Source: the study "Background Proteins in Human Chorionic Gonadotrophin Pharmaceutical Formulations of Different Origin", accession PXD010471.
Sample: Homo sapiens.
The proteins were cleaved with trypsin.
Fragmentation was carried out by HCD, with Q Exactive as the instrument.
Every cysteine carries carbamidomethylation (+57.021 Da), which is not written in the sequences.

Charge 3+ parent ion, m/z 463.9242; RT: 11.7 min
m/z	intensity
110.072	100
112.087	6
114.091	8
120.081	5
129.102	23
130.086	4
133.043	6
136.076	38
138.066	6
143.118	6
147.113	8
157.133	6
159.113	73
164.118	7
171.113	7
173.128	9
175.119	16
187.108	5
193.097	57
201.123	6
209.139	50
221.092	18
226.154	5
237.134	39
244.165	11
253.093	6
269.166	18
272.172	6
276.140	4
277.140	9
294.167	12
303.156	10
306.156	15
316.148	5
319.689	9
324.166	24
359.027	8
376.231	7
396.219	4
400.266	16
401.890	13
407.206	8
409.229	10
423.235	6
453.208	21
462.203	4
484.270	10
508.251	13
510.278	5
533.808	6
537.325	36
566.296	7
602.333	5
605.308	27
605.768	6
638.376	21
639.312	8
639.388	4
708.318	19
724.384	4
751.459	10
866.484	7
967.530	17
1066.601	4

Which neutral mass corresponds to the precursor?
It comes to 1388.751 Da, via (m/z − 1.00728) × 3.

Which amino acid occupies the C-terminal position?
K (lysine).

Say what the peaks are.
[(110.07, "Imm-H"), (112.09, "Imm-R-NH3"), (129.10, "y(1)-H2O"), (130.09, "y(1)-NH3"), (147.11, "y(1)"), (159.11, "a(2)"), (173.13, "VT-CO internal"), (187.11, "b(2)"), (201.12, "VT internal"), (209.14, "VH-CO internal"), (226.15, "y(2)-H2O"), (237.13, "VH internal"), (244.17, "y(2)"), (269.17, "y(4)^2"), (294.17, "HR internal"), (306.16, "b(3)-H2O"), (316.15, "VTD internal"), (319.69, "y(5)^2"), (324.17, "b(3)"), (376.23, "y(6)^2"), (400.27, "y(3)"), (401.89, "y(10)^3"), (423.24, "b(4)"), (453.21, "HVTD internal"), (484.27, "y(8)^2"), (533.81, "y(9)^2"), (537.33, "y(4)"), (602.33, "y(10)^2"), (638.38, "y(5)"), (639.31, "b(6)"), (751.46, "y(6)"), (866.48, "y(7)"), (967.53, "y(8)"), (1066.60, "y(9)")]

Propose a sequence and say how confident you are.
#1 SVHVTDLTHRPK | 99%